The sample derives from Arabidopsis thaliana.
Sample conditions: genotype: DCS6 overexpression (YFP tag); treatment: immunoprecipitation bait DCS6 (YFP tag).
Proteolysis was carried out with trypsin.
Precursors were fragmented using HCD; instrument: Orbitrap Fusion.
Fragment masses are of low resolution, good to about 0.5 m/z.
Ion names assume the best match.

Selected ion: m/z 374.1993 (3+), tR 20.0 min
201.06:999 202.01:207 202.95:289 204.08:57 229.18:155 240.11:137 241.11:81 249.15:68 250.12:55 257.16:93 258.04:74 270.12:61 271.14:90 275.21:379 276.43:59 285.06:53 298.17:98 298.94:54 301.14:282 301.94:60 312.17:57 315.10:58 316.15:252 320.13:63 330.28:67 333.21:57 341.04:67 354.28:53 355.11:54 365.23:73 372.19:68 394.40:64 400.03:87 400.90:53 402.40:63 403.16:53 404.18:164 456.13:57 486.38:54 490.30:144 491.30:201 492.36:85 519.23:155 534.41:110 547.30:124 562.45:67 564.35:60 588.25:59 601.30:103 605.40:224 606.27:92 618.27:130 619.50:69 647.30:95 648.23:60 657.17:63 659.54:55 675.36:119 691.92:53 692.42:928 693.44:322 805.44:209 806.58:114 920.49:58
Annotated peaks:
| m/z | ion |
|---|---|
| 275.21 | y2 +KK |
| 404.18 | y3 +E |
| 491.30 | y4 +S |
| 605.40 | y5 +N |
| 692.42 | y6 +S |
| 805.44 | y7 +L |
| 920.49 | y8 +D |
| 201.06 | b2 +LS |
| 316.15 | b3 +D |
| 257.16 | y2-H2O |
| 588.25 | y5-NH3 |
| 675.36 | y6-NH3 |
| 298.17 | b3-H2O |
| 492.36 | y4 M+1 |
| 606.27 | y5 M+1 |
| 693.44 | y6 M+1 |
| 806.58 | y7 M+1 |
Putative peptide: LSDLSNSEKK
Confidence in the match: very strong, 99%
Also possible: -
Chemical formula: C46H81N13O19
Share of listed intensity explained: 52%
Backbone bonds with an ion: 7 of 9
Residues the ladder does not order: L1-S2